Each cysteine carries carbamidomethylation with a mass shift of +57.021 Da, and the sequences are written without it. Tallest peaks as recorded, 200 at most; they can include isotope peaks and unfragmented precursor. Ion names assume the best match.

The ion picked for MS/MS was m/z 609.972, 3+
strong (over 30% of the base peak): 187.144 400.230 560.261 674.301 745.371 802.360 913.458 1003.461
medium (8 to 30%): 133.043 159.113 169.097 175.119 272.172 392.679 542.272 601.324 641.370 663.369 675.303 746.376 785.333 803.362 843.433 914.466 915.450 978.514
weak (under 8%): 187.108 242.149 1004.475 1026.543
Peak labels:
y1: 175.119
y3: 400.230
y4: 560.261
y5: 674.301
y6: 802.360
y7: 915.450
y9(2+): 542.272
b2: 187.108
b7: 745.371
b9: 913.458
b10: 1026.543
y6-17: 785.333
b2-18: 169.097
a2: 159.113
int. LQ: 242.149
imm(C(cam)): 133.043
y5 isotope: 675.303
b7 isotope: 746.376
y6 isotope: 803.362
b9 isotope: 914.466
Peptide: SVEKSDVPALQNCPQR (prob. 99%)
Mods: only the fixed ones
Elemental formula: C75H126N24O27S
Theoretical neutral mass: 1826.8945 Da
Explained intensity: 78%
Protein: Small ribosomal subunit protein uS12 (rpsL, Q88QP0)
Location: 15-30
Measured neutral mass: 1826.894 Da
Residues the ladder does not order: S1-V2, E3-V7, P8-A9, P14-Q15

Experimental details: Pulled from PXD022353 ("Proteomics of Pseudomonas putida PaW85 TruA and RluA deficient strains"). The sample was taken from Pseudomonas putida KT2440. The sample: strain: PaW85 (KT2440 isogenic); material: whole cells; genotype: truA deletion; medium: M9 glucose + casamino acids; time: mid-log phase. The proteins had been digested by trypsin. The spectra were recorded on LTQ Orbitrap XL.